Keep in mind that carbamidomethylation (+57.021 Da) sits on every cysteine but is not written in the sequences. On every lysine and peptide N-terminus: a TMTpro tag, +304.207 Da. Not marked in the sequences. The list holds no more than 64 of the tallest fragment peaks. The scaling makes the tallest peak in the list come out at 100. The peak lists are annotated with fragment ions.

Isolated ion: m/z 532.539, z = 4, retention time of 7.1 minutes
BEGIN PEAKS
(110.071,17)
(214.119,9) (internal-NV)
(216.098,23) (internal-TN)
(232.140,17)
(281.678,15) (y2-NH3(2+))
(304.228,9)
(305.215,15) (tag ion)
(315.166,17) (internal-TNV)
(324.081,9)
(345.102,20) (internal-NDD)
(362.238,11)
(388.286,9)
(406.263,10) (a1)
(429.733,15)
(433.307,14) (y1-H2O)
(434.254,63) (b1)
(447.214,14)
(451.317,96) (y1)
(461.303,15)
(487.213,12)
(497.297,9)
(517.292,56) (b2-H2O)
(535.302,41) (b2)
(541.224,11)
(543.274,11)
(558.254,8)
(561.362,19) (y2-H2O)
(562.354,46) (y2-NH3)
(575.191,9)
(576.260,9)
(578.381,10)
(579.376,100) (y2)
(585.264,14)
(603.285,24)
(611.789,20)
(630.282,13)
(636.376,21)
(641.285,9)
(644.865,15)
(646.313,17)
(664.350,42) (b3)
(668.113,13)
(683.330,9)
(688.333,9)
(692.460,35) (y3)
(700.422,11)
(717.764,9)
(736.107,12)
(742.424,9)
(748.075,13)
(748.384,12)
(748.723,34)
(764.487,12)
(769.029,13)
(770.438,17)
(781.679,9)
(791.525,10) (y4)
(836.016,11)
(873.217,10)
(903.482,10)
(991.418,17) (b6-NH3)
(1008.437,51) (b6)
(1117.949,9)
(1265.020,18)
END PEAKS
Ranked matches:
1) ETENDDLTNVIQK (very high, 99%)
Modified residues: only the fixed ones
Calculated monoisotopic mass: 2126.1352 Da
Matched intensity: 55%
Bond coverage: 8 of 12
Organism: Homo sapiens
Neutral mass: 2126.127 Da

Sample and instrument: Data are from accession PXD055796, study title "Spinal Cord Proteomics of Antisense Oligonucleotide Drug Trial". organism=Homo sapiens. Experimental condition: run type: fraction series; material: spinal cord tissue; extract: high-pH reversed-phase peptide fraction; fraction: 54. Proteins were cut into peptides with trypsin. Instrument = Orbitrap Astral; fragmentation = HCD.